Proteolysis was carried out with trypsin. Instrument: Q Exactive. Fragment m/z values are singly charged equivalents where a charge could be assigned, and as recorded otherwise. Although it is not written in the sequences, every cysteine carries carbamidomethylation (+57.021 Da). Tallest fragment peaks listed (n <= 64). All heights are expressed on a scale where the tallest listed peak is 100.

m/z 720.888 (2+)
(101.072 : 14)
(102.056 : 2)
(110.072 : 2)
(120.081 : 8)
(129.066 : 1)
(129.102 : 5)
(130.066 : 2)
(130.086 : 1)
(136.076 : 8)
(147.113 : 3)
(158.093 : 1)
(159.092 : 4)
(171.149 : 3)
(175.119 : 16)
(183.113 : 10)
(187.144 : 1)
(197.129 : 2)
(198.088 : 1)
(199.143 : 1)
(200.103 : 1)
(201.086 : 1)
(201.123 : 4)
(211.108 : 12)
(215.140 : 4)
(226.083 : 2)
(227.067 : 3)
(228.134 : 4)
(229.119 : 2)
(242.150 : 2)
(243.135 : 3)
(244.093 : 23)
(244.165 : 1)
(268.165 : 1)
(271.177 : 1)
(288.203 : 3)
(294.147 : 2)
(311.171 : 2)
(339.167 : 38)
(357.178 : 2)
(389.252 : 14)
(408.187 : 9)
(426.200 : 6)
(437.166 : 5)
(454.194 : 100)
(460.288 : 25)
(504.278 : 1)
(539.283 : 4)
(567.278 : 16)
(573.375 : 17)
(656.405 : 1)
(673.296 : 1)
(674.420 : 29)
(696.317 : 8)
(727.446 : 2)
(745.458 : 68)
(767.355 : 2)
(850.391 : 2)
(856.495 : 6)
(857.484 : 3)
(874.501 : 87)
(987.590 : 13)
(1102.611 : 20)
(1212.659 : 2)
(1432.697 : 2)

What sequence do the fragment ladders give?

The precursor appears at m/z 720.888 with charge 2+; its neutral mass is 1439.761 Da.

With water plus a proton (19.018) as the starting point, the y ladder from the C-terminus reads:
y1 175.119: +156.101 = R
y2 288.203: +113.084 = L/I
y3 389.252: +101.049 = T
y4 460.288: +71.036 = A
y5 573.375: +113.087 = L/I
y6 674.420: +101.045 = T
y7 745.458: +71.038 = A
y8 874.501: +129.043 = E
y9 987.590: +113.089 = L/I
y10 1102.611: +115.021 = D
From the final y ion to the full peptide (MH+): 338.16 = an unresolved gap

b ladder from the N-terminus, baseline proton = 1.007:
b? 211.108: +210.101 = an unresolved gap
b? 339.167: +128.059 = Q
b? 454.194: +115.027 = D
b? 567.278: +113.084 = L/I
b? 696.317: +129.039 = E
b? 767.355: +71.038 = A

Sequence with mass gaps: <210.101>QDLEATLATLR. I and L are not distinguished.

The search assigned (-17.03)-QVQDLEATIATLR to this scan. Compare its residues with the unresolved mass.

210.101: (-17.03)-QV, 210.100 by calculation
Whole peptide: calculated 1439.762 Da, measured 1439.761.

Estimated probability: 99%
Fragment annotation: y1 = 175.119, y2 = 288.203, y3 = 389.252, y4 = 460.288, y5 = 573.375, y6 = 674.420, y7 = 745.458, y8 = 874.501, y9 = 987.590, y10 = 1102.611, b2 = 211.108, b3 = 339.167, b4 = 454.194, b5 = 567.278, b6 = 696.317, b7 = 767.355, y1-17 = 158.093, y2-17 = 271.177, y6-18 = 656.405, y7-18 = 727.446, y8-18 = 856.495, y11-18 = 1212.659, b4-17 = 437.166, b8-18 = 850.391, a2 = 183.113, a3 = 311.171, a4 = 426.200, a5 = 539.283, internal TI-28 = 187.144, internal TI-18 = 197.129, internal EA = 201.086, internal DL-28 = 201.123, internal TI = 215.140, internal VQ = 228.134, internal DL = 229.119, internal LE = 243.135, internal QD = 244.093, internal QDL = 357.178, Imm-Q = 101.072, Imm-E = 102.056